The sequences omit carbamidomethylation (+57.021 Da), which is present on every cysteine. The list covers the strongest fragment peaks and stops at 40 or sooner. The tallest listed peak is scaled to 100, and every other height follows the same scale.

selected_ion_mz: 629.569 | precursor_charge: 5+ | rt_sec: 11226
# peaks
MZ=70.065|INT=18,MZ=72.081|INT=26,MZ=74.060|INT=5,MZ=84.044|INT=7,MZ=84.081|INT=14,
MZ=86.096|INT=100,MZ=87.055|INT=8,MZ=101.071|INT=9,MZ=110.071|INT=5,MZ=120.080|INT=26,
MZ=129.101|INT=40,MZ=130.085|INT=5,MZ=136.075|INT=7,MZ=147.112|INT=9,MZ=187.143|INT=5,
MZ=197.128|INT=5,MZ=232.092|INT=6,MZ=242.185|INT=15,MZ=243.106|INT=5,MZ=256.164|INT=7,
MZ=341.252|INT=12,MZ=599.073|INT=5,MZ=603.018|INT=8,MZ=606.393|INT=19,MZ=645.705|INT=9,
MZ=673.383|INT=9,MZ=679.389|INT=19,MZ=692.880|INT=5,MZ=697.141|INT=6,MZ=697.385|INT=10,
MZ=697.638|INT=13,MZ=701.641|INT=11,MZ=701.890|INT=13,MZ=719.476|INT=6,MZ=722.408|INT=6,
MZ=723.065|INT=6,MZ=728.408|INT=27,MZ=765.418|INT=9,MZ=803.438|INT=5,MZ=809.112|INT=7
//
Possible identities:
1. LKVPPAINQFTQALDRQTATQLLKLAHK (prob. 0.90)
Modifications: none
Explained intensity: 77%
From protein: Large ribosomal subunit protein eL8 (RPL7A, P62424)
Organism: Homo sapiens
Precursor neutral mass: 3142.809 Da
Marked peaks:
70.065	imm. P
72.081	imm. V
74.060	y1^2+
84.044	imm. Q-NH3
84.081	imm. K-NH3
86.096	imm. L/I
87.055	imm. N
101.071	imm. Q
110.071	imm. H
120.080	imm. F
129.101	y1-H2O
130.085	y1-NH3
147.112	y1
197.128	int VP
242.185	b2
243.106	int NQ
341.252	b3
603.018	y16^3+
606.393	b6
645.705	y17^3+
679.389	y18^3+
719.476	b7
728.408	y19^3+
809.112	y21^3+

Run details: Source species: Homo sapiens. Recorded for this sample: strain: U2OS; material: cells; method: SILAC labelling, Q Exactive. The enzyme used for digestion was trypsin. Acquired with HCD fragmentation.